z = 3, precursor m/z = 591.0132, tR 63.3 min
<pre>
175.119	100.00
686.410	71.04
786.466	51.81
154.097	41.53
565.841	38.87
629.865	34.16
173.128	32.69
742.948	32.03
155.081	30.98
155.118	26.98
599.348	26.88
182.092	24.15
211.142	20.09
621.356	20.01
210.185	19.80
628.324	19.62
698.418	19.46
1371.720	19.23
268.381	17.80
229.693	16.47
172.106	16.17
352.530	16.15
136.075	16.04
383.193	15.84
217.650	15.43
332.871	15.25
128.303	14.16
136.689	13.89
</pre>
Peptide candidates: {"QASILQYLRVPLVDR": "99%"}
Precursor error: +1.4 ppm; Intensity explained: 62%; Bonds covered: 8 of 14; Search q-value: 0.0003; Protein match: Coagulation factor IX (F9, P16296); Measured neutral mass: 1770.018 Da
Fragment ions: Y immonium (136.08), a2+ (172.11), y1+ (175.12), b2-H2O+ (182.09), internal-PL (211.14), b4-NH3+ (383.19), y9++ (565.84), y5+ (599.35), y10-NH3++ (621.36), y10++ (629.87), y11++ (686.41), y6+ (698.42), y12++ (742.95), y13++ (786.47)

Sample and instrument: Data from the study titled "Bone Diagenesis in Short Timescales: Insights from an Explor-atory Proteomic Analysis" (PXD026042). Sampled organism(s): Rattus rattus. Sample details: material: limb bone; extract: acid-insoluble guanidine hydrochloride extract. The protein sample was treated with trypsin for digestion. These spectra were measured on Q Exactive HF.